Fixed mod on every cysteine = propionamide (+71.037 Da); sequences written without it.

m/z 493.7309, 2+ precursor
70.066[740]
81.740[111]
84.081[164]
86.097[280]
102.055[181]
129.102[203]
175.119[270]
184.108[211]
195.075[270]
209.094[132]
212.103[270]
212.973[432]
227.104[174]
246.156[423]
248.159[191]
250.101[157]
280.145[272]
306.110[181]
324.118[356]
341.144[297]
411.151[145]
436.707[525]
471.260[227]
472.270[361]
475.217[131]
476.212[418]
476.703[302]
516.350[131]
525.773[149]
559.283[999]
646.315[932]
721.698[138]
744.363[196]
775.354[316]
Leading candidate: NPESPSEAR (confidence 99%)
Elemental formula: C39H63N13O17
Theoretical neutral mass: 985.4465 Da
Share of listed intensity explained: 63%
Bonds covered: 6 of 8
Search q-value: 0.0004
Protein: Small ribosomal subunit protein uS15m (MRPS15, P82913)
Protein's organism: Bos taurus
Neutral mass: 985.447 Da
Identified fragments: y1 175.119; y2 246.156; y5 559.283; y5++ 280.145; y6 646.315; y7 775.354; y8++ 436.707; b2 212.103; b3 341.144; b2-NH3 195.075; b3-NH3 324.118; b4-NH3 411.151; a2 184.108; PE-H2O internal 209.094; PE internal 227.104; imm. P 70.066; imm. E 102.055

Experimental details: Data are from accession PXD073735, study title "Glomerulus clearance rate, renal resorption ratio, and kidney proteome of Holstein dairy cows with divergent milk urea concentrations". Species sampled: Bos taurus. The sample: strain: German Holstein; material: kidney cortex and medulla; medium: total mixed ration, 15% crude protein. The peptides result from digestion with trypsin. Note that the instrument was Q Exactive HF.